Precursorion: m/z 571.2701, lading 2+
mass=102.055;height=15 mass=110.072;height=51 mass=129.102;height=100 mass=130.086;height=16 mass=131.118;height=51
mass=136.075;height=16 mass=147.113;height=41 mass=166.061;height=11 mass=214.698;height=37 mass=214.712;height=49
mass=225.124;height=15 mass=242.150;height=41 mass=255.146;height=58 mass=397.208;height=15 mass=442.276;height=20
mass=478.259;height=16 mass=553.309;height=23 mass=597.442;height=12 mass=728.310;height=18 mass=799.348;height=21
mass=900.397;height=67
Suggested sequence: LQTASDESYK
Confidence: 99%
Modified residues: none; Chemical formula: C48H76N12O20; Precursor error: -3.7 ppm; Intensity explained: 53%; Backbone bonds with an ion: 5 of 9; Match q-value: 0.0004; From protein: Spectrin alpha chain, non-erythrocytic 1 (Sptan1, P16546); Position in protein: 1571-1580; Protein's organism: Mus musculus
Assigned peaks:
102.06	E immonium
129.10	y1-H2O
130.09	y1-NH3
136.08	Y immonium
147.11	y1
225.12	b2-NH3
242.15	b2
397.21	y3
728.31	y6
799.35	y7
900.40	y8

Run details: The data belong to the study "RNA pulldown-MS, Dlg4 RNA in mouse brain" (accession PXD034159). Sample: Mus musculus. The sample: material: brain lysate; extract: RNA pulldown eluate (biotin elution). For digestion, trypsin was used. Acquisition was done on Q Exactive HF.